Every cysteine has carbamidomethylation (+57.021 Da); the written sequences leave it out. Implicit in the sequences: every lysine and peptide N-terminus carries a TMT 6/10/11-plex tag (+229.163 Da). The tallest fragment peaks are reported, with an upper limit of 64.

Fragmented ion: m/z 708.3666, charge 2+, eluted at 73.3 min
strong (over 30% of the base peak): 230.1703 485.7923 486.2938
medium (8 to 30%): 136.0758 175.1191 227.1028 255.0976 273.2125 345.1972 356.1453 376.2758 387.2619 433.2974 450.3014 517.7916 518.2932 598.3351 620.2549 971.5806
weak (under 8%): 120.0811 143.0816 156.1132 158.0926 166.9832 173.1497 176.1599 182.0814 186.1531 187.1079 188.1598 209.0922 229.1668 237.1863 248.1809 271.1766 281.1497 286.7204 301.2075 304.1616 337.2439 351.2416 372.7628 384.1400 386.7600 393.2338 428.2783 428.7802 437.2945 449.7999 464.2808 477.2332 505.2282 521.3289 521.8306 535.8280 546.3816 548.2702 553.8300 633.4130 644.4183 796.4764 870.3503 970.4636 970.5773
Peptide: DCDYSLGK
Chance of being right: 0.99
Mods: only the fixed ones; Formula: C55[13C]8H100N12[15N]2O20S; Calculated monoisotopic mass: 1414.7168 Da; Bond coverage: 7 of 7; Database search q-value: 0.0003
Ions assigned: y1 +K 376.2758, y2 +G 433.2974, y3 +L 546.3816, y4 +S 633.4130, y5 +Y 796.4764, b1 +D 345.1972, b2 +C 505.2282, b3 +D 620.2549, b5 +YS 870.3503, a2 477.2332, imm. Y 136.0758, intact tag 230.1703

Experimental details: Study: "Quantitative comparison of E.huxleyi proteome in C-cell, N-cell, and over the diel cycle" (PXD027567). In terms of species, the sample is from Emiliania huxleyi. Quantitative TMT proteomics of whole-cell Emiliania huxleyi proteome over a 24 hour light/dark cycle, and comparing calcifying C-cells with non-calcifying N-cells. The design samples time points across the diel cycle. Digestion enzyme: trypsin. The fragmentation method was HCD, and the measurements were made on Q Exactive HF.